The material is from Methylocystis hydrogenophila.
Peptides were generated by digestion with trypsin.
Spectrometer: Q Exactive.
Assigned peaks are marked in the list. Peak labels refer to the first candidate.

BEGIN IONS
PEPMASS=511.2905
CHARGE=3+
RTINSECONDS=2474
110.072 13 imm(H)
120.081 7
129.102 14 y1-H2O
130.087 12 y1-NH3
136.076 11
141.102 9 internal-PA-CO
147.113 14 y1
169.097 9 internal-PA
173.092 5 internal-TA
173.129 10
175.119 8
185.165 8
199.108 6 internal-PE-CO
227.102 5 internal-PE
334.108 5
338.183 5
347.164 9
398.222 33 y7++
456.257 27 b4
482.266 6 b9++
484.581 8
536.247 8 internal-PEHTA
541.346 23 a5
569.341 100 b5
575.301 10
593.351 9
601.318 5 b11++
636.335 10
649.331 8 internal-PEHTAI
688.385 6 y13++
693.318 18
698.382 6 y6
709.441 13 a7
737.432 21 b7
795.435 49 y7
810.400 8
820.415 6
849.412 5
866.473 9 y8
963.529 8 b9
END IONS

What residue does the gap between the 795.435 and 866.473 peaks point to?
Spacing 71.038 -> alanine (A), residue mass 71.037.

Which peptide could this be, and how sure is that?
RLEGLPAPEHTAIK (0.99)

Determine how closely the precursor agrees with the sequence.
From the calculated m/z, 511.2912, an error of -1.4 ppm follows.

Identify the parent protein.
Efflux RND transporter permease subunit (F7D13_09720, A0ABX6EIV2, Methylocystis rosea), residues 677 to 690.